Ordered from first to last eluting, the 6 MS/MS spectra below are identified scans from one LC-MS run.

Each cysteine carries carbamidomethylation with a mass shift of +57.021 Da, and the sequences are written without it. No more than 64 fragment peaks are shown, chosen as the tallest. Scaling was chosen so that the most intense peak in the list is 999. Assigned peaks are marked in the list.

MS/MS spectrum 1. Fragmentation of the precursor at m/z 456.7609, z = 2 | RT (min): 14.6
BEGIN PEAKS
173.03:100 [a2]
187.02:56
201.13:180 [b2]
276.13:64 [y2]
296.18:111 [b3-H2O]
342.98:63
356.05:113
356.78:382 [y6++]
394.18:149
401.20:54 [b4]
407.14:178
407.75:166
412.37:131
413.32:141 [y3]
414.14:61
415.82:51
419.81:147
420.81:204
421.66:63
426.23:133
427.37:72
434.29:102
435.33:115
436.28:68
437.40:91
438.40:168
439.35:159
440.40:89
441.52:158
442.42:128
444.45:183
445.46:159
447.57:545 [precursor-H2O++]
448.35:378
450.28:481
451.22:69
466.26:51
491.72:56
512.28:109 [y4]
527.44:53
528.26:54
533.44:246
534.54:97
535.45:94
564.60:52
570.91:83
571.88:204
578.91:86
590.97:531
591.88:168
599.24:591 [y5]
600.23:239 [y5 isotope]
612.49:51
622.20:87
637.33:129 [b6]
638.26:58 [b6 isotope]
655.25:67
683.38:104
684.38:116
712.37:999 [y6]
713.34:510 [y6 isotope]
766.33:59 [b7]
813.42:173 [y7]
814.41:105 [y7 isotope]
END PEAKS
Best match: VTISVHEK (firm, 99%)
Modifications: none
Theoretical neutral mass: 911.5076 Da
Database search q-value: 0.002

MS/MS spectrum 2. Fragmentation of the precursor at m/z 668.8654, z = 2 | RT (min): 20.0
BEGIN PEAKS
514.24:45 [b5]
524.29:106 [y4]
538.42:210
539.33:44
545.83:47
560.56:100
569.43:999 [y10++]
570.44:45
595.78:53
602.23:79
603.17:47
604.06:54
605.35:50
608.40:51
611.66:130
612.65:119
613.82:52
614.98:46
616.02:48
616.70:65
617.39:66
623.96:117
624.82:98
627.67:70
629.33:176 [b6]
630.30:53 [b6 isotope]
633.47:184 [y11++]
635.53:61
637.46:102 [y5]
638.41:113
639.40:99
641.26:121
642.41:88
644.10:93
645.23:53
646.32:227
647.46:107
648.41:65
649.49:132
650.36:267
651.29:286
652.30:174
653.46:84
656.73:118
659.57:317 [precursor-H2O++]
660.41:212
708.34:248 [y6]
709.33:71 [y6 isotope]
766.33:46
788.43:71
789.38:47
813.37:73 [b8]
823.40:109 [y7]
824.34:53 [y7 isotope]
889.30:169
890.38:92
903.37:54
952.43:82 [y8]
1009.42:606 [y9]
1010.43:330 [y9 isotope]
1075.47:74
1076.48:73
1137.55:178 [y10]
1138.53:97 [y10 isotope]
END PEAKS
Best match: AKKGEDALFTTR (firm, 99%)
Modifications: none
Theoretical neutral mass: 1335.7147 Da
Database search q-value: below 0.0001

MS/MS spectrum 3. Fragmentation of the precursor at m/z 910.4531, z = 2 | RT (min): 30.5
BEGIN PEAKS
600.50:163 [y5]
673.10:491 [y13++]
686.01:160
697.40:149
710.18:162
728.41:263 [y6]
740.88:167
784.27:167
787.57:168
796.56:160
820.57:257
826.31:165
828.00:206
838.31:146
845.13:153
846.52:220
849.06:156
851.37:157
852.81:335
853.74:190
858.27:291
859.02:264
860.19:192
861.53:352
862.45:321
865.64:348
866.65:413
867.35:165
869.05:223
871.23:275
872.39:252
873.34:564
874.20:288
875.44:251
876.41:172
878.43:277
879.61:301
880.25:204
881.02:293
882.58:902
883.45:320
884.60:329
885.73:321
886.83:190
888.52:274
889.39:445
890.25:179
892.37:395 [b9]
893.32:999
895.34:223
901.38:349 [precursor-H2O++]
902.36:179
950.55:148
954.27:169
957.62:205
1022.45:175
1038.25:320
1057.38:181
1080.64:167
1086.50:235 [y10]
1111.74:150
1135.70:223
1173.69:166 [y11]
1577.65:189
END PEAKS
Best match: SCIDGNSGTSIQSLRPK (good, 90%)
Modifications: only the fixed ones
Theoretical neutral mass: 1818.8894 Da
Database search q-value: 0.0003

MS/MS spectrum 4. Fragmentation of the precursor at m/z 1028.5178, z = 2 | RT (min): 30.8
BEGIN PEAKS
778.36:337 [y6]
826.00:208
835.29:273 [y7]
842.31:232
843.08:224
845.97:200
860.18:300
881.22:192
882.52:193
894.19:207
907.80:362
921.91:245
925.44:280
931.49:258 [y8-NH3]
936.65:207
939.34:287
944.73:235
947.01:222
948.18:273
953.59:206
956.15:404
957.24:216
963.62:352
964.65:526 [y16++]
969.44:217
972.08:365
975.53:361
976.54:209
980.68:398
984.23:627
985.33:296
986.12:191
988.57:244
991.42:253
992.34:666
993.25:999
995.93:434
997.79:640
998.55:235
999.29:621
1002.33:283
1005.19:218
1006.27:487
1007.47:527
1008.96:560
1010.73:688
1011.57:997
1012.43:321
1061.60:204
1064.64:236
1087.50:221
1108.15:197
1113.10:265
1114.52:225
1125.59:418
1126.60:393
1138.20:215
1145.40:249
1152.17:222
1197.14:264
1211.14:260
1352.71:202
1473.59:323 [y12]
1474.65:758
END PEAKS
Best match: KNNPEPWNKLGPNEQYK (good, 90%)
Modifications: none
Theoretical neutral mass: 2055.0174 Da
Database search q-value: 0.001

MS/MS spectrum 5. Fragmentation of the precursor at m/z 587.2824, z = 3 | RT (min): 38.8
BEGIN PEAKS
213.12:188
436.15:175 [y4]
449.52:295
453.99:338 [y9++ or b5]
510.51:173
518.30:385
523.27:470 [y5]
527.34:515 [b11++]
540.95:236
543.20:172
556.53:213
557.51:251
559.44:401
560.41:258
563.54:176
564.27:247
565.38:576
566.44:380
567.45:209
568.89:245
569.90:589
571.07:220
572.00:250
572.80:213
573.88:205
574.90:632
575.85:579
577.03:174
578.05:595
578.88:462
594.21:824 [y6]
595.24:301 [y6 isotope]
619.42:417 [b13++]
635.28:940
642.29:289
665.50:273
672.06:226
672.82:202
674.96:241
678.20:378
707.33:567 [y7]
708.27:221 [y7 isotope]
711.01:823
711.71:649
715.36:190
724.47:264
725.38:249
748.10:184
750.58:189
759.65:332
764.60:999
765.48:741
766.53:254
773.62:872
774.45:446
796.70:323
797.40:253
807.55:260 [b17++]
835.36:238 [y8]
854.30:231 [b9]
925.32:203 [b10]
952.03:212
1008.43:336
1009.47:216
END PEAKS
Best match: TSAGHEDGVAQLASSMAK (firm, 99%)
Modifications: none
Theoretical neutral mass: 1758.8207 Da
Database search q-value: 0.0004

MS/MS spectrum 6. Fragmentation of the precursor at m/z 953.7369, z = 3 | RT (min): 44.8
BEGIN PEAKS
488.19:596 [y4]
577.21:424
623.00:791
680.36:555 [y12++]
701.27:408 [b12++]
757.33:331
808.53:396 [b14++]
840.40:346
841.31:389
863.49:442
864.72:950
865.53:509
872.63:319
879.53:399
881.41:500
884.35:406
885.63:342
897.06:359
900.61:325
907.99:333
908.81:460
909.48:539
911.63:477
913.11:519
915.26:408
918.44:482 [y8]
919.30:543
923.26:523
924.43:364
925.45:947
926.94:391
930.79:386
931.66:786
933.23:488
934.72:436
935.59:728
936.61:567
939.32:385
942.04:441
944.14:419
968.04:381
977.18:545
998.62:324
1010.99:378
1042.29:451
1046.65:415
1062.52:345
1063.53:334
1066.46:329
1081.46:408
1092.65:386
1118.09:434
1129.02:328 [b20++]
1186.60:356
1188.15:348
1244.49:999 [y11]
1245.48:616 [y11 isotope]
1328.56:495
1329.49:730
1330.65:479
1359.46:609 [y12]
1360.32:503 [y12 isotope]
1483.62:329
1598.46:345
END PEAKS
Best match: QSCLHPFTEDDAVDPNDSDIDPESR (good, 90%)
Modifications: only the fixed ones
Theoretical neutral mass: 2858.1937 Da
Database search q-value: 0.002

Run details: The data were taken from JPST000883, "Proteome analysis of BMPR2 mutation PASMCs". Sample origin: Mus musculus. Recorded for this sample: material: pulmonary artery smooth muscle cells; genotype: BMPR2 mutant, PERK conditional knockout; treatment: hypoxia. The digestion used trypsin. Acquisition was done on Orbitrap Fusion ETD. The fragment scans are low resolution (about ±0.5 m/z).